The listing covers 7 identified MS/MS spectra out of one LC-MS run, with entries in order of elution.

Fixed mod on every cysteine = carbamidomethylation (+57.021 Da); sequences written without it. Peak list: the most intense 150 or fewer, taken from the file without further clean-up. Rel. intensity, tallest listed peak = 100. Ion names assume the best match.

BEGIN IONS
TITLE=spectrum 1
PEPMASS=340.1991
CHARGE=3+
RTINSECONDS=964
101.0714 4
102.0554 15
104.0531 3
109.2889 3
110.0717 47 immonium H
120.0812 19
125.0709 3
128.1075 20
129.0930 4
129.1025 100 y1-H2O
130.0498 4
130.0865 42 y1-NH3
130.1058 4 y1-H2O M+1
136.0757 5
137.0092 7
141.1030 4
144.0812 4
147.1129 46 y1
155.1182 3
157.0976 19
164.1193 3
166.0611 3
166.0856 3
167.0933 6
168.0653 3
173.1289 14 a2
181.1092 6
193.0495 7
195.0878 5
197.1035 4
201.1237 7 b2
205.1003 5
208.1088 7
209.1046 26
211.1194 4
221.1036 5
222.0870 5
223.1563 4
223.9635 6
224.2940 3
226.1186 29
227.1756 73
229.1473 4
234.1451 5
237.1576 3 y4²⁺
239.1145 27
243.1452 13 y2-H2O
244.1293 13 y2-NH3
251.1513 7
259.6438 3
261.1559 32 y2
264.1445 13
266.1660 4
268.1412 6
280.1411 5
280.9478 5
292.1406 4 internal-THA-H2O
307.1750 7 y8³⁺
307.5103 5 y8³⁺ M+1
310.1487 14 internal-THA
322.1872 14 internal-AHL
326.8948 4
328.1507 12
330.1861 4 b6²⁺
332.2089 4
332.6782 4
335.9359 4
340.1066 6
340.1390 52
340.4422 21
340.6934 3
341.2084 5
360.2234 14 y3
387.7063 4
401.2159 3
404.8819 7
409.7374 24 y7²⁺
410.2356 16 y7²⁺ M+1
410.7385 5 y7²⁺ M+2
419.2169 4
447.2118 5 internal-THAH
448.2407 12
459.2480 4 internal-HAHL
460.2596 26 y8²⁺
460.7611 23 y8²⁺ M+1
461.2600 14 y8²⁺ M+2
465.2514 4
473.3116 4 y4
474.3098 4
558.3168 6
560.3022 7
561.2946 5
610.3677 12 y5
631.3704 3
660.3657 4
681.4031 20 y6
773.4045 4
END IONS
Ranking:
- VTHAHLVNK (almost certain, 99%)
Elemental formula: C45H75N15O12
Share of listed intensity explained: 48%
Protein's organism: Homo sapiens

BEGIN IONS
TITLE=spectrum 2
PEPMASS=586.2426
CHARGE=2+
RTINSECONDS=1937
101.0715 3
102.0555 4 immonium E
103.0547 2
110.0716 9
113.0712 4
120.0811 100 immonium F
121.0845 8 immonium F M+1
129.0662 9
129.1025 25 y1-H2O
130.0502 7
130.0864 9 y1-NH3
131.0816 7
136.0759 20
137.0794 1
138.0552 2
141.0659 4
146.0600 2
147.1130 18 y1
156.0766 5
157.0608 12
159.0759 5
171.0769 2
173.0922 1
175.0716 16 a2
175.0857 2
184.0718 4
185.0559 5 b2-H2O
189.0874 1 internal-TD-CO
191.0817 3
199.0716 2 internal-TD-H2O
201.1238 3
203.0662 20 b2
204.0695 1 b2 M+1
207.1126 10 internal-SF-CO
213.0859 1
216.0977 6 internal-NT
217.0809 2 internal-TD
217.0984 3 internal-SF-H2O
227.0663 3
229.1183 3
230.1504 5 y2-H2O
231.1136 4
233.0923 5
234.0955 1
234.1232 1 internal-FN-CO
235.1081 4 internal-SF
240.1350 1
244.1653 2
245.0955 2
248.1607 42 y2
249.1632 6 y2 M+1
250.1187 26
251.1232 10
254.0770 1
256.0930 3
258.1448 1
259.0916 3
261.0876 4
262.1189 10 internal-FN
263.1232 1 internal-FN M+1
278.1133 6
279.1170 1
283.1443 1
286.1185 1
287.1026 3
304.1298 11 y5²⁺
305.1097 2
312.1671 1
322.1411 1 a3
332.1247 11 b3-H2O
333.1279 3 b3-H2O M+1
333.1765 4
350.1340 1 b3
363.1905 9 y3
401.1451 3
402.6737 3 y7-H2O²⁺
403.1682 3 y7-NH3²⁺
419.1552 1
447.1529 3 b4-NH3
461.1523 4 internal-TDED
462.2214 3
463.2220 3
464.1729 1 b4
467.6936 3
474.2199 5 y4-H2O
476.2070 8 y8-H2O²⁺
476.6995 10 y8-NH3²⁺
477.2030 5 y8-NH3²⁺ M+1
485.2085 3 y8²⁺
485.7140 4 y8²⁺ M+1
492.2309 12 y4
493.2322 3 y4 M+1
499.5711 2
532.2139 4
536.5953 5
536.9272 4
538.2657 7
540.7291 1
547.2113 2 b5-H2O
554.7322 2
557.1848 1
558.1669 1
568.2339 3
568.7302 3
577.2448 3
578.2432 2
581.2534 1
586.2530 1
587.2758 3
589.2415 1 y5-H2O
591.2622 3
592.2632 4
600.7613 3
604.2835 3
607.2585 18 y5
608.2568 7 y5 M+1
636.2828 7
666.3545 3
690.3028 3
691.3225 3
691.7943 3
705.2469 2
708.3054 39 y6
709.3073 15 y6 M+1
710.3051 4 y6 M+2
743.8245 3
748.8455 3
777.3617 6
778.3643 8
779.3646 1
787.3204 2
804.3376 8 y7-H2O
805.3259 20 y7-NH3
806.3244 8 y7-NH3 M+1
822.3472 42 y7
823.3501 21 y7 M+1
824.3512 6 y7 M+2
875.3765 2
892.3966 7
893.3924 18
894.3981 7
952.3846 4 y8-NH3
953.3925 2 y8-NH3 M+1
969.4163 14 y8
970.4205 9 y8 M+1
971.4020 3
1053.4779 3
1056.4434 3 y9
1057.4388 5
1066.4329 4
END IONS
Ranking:
- N(+0.98)SFNTDEDTK (almost certain, 99%)
Elemental formula: C47H70N12O23
Share of listed intensity explained: 63%
Protein's organism: Homo sapiens

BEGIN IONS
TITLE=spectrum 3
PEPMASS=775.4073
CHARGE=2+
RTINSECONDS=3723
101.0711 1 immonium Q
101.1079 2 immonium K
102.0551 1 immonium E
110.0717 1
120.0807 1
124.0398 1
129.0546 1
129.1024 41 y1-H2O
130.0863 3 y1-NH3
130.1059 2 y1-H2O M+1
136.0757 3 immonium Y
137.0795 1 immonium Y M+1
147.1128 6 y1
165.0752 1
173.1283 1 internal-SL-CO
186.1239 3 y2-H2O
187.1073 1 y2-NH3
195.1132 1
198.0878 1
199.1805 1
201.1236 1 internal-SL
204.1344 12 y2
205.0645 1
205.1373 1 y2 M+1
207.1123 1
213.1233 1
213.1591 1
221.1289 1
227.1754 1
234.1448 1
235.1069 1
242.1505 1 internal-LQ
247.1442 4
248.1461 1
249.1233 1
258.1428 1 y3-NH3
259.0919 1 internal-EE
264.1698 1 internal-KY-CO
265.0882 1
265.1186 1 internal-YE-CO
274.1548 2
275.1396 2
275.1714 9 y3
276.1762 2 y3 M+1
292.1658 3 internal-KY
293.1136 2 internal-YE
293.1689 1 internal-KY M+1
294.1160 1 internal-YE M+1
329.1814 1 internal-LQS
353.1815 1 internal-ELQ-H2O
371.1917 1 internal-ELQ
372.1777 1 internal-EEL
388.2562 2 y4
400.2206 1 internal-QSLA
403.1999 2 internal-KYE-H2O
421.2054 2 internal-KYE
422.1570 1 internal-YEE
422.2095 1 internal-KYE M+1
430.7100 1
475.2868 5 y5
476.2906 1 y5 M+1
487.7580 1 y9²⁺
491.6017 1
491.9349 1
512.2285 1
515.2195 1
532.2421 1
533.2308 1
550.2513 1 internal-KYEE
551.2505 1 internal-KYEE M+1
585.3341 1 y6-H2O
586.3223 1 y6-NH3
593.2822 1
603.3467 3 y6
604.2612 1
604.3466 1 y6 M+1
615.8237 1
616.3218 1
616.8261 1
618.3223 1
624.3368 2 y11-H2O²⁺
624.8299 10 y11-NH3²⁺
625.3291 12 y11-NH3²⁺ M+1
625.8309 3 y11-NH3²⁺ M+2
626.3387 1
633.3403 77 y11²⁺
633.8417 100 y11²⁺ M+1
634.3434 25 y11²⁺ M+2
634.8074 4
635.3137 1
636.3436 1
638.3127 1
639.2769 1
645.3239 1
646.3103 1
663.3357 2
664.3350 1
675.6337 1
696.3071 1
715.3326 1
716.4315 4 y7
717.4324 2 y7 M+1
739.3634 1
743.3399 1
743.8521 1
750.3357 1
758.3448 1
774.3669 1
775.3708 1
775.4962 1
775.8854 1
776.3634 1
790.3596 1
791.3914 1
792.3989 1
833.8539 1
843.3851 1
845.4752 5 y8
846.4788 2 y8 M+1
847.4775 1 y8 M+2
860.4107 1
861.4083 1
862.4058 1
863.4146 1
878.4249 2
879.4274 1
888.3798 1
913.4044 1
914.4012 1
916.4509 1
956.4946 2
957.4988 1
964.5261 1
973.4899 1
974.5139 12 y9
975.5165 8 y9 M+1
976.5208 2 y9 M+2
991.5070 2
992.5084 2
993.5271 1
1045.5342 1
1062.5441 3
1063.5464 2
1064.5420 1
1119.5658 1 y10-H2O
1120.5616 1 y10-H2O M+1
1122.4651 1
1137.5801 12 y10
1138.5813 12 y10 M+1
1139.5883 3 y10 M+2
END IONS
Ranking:
- (+43.01)-QIKYEELQSLAGK (highly likely, 90%)
Elemental formula: C68H112N18O23
Share of listed intensity explained: 87%
Protein's organism: Homo sapiens

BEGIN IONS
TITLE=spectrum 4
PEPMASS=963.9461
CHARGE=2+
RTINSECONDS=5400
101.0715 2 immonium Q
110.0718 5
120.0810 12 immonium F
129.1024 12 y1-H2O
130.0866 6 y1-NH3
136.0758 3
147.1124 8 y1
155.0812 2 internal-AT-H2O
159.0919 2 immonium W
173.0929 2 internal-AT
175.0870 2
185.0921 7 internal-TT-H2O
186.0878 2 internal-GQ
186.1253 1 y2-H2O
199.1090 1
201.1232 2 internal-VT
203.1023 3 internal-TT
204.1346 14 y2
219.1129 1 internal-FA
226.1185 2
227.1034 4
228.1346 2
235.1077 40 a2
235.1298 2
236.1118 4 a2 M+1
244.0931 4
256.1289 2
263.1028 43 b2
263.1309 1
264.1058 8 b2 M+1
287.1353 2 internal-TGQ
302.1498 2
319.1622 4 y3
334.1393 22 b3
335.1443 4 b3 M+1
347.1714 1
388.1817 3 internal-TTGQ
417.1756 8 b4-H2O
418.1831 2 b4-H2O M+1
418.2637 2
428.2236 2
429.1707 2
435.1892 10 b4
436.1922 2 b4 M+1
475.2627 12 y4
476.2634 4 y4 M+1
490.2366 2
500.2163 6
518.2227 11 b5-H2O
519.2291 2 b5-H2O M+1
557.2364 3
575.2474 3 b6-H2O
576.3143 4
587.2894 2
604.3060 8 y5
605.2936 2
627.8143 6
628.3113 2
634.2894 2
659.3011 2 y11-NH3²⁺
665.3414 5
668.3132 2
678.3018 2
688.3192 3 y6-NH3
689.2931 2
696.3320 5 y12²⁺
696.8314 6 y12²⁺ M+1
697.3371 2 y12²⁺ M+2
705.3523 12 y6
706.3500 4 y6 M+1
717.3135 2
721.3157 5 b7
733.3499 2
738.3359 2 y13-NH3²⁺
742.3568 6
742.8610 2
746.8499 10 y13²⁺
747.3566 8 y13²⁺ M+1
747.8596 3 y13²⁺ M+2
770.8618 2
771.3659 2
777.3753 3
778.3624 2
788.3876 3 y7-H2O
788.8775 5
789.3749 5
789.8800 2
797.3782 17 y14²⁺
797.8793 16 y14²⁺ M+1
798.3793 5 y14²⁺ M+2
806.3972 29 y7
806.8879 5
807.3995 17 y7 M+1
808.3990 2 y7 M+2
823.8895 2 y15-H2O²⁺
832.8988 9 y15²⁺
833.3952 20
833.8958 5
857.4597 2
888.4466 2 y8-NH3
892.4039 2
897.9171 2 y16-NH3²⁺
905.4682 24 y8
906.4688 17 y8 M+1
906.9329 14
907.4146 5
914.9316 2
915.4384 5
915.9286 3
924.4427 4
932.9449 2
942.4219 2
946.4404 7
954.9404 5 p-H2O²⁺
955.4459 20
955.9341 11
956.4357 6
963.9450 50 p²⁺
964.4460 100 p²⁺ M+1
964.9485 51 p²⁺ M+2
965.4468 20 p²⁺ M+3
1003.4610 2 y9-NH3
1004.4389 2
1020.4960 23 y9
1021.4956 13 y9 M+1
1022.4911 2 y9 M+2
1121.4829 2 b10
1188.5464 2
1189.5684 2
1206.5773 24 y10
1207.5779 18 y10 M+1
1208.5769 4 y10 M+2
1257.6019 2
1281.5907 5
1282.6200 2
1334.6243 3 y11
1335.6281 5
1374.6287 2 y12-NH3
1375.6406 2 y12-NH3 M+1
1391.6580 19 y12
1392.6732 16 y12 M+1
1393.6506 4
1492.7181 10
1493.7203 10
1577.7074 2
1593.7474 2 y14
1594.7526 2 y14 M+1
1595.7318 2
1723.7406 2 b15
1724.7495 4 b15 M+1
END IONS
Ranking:
- DFATTGQWDVTTERDGK (almost certain, 99%)
Elemental formula: C82H123N23O31
Share of listed intensity explained: 76%
Protein's organism: Homo sapiens

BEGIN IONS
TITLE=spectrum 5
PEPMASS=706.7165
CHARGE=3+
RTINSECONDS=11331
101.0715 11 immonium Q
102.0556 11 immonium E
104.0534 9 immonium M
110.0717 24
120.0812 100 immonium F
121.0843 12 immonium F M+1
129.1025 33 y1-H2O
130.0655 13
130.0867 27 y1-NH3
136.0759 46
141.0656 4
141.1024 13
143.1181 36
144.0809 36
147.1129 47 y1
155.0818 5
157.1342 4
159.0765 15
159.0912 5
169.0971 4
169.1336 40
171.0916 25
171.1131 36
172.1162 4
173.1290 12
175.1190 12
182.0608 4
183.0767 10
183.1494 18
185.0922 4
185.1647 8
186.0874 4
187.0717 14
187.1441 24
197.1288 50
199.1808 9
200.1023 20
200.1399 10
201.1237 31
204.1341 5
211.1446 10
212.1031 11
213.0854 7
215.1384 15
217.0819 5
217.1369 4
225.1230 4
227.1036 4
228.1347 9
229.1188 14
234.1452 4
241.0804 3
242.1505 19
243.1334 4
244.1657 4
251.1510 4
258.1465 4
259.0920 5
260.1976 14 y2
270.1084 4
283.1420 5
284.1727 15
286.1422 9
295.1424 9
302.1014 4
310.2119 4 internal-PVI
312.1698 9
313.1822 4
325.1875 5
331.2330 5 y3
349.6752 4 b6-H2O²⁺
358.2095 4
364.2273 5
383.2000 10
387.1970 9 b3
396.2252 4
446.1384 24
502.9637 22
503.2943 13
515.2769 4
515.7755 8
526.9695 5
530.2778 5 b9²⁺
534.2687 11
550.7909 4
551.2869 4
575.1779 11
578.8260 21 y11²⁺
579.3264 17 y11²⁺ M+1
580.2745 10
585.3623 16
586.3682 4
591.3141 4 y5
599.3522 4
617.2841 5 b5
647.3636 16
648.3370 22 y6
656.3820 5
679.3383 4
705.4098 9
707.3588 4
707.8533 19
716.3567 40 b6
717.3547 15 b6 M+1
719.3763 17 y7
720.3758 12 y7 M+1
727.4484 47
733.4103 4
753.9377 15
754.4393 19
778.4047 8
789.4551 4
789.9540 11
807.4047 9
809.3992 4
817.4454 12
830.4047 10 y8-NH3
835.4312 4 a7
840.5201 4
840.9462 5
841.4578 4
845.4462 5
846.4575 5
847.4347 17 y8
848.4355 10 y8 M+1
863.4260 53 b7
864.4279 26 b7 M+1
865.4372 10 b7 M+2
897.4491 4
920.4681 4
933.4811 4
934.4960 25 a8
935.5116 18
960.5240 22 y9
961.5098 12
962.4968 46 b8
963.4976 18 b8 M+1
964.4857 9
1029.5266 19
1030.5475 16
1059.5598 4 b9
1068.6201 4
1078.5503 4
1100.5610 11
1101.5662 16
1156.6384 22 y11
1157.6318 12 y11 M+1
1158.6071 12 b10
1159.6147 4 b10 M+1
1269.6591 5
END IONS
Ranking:
- RETETVFVPVIQAGMEALK (almost certain, 99%)
Elemental formula: C94H156N24O29S
Share of listed intensity explained: 37%
Protein's organism: Homo sapiens

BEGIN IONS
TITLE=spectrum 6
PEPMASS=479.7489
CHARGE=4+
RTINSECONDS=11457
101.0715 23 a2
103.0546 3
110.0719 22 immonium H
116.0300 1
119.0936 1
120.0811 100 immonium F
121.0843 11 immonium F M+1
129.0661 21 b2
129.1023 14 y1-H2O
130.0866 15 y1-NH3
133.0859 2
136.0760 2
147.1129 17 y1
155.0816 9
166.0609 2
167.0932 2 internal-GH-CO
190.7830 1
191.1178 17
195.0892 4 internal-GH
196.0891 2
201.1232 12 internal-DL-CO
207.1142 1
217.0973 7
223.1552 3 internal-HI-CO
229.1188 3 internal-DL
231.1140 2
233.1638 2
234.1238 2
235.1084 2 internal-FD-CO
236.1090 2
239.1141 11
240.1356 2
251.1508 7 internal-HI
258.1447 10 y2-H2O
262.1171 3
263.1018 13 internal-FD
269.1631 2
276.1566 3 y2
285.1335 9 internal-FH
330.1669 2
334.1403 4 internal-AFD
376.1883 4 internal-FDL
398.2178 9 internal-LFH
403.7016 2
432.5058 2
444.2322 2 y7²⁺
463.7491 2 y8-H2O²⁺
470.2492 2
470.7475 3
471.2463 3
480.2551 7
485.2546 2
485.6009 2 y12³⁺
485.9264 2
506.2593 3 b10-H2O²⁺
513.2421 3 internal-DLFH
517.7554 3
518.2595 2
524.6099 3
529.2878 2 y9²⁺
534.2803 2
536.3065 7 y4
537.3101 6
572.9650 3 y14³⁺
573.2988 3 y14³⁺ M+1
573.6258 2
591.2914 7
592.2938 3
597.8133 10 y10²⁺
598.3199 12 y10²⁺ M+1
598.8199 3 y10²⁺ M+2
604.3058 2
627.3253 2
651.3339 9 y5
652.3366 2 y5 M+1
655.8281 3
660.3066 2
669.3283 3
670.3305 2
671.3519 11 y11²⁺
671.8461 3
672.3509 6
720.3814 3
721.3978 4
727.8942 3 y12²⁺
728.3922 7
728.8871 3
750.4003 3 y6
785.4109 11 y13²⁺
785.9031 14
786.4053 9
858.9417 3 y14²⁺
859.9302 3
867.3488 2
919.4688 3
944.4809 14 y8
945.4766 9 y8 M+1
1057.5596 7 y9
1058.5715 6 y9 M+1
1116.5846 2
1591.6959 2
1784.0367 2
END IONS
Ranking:
- AGAFDLFHIGHVDFLEK (almost certain, 99%)
Elemental formula: C91H130N22O24
Share of listed intensity explained: 68%
Protein's organism: Homo sapiens

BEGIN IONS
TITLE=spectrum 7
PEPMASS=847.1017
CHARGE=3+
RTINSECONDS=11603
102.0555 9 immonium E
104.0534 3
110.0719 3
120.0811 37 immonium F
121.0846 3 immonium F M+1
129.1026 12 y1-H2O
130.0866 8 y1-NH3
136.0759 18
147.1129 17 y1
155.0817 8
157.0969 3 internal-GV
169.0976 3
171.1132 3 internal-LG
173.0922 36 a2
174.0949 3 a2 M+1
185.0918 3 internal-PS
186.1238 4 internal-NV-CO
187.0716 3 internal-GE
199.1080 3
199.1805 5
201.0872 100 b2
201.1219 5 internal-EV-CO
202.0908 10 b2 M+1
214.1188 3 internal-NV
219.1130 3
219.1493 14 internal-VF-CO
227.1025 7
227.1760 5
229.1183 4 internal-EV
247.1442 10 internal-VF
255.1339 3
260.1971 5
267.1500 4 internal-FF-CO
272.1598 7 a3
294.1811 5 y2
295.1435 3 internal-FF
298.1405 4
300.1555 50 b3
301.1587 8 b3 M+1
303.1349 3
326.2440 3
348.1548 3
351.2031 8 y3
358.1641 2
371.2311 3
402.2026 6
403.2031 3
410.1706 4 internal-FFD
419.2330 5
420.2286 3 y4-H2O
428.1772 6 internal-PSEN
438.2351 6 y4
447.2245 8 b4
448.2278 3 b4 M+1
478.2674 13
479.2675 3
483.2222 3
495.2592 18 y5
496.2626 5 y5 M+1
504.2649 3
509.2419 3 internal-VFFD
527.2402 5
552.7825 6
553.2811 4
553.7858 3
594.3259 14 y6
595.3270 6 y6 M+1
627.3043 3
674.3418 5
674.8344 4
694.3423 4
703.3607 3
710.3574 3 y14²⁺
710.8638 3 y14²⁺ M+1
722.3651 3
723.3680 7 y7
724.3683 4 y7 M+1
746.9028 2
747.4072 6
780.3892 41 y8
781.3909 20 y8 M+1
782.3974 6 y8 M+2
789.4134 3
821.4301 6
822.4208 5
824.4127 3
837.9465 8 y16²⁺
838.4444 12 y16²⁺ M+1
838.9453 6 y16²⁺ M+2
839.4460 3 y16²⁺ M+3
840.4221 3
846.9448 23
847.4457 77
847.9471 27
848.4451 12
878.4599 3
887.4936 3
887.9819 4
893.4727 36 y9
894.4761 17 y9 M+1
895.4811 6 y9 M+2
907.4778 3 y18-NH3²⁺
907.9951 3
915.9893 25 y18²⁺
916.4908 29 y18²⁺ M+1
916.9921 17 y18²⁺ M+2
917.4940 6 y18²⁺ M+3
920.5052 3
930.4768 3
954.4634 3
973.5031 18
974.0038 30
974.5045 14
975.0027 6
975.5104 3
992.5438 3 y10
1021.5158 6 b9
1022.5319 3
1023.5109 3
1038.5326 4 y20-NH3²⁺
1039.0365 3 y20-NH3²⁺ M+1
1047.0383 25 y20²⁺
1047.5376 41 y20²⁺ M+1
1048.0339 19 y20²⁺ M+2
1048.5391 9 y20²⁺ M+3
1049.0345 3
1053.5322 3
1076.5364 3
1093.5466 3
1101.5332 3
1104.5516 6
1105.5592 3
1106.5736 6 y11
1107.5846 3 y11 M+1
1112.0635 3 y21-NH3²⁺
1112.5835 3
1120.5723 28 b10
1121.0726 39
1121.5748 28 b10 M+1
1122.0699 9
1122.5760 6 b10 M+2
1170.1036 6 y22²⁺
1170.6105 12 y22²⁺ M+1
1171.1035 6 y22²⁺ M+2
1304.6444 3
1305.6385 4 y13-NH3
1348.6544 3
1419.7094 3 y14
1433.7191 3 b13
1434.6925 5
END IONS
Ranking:
- AEVFFDGVRVPSENVLGEVGSGFK (almost certain, 99%)
Elemental formula: C115H175N29O36
Share of listed intensity explained: 64%
Protein's organism: Homo sapiens

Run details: Sample source (organism): Homo sapiens. Sample conditions: method: Q Exactive, LC-MS/MS. Precursor fragmentation: HCD.